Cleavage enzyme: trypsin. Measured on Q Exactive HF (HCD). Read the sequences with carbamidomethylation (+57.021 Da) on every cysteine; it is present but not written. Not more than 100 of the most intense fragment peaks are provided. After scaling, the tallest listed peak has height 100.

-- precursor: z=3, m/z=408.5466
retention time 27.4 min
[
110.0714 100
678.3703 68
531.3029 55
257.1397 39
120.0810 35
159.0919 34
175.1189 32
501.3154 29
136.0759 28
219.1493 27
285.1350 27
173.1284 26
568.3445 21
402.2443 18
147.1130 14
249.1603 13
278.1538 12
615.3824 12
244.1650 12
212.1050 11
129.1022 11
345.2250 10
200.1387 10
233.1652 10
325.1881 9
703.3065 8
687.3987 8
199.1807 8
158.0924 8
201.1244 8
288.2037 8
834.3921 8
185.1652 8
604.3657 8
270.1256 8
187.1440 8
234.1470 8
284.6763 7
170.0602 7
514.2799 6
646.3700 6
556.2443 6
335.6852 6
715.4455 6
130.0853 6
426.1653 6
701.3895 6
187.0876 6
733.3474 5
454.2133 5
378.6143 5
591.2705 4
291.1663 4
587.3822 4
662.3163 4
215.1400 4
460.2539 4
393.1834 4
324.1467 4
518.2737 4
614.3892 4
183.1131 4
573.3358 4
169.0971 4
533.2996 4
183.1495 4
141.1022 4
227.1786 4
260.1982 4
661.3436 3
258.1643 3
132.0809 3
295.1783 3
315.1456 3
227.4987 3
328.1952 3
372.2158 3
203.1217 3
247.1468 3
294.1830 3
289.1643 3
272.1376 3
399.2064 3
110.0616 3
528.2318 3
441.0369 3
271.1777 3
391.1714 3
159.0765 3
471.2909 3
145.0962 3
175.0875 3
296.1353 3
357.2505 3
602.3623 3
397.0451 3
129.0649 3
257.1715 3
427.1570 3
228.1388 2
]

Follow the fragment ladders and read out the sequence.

A precursor at m/z 408.5466 with charge 3+ means a neutral mass of 1222.618 Da.

The y-ion series, read from the C-terminus, with a start of 19.018 (water plus a proton):
y1 147.1130: +128.0952 = K
y2 294.1830: +147.0700 = F
y3 454.2133: +160.0303 = C(+57.02)
y4 591.2705: +137.0572 = H
y5 662.3163: +71.0458 = A
y6 733.3474: +71.0311 = A
y7 834.3921: +101.0447 = T
From the end of the y ladder to the whole peptide (MH+): 389.23 = an open gap

Together the steps give <gap 389.23>TAAHCFK, with each open stretch written as its mass.

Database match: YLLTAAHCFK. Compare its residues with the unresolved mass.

389.23 Da is YLL, whose residues add up to 389.231.
Its calculated mass is 1222.617 Da, and the precursor gives 1222.618.

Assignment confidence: 99%
Peaks accounted for: {"147.1130": "y1", "294.1830": "y2", "454.2133": "y3", "591.2705": "y4", "296.1353": "y4^2", "662.3163": "y5", "733.3474": "y6", "834.3921": "y7", "129.1022": "y1-H2O", "130.0853": "y1-NH3", "249.1603": "a2", "110.0714": "imm(H)", "120.0810": "imm(F)", "136.0759": "imm(Y)"}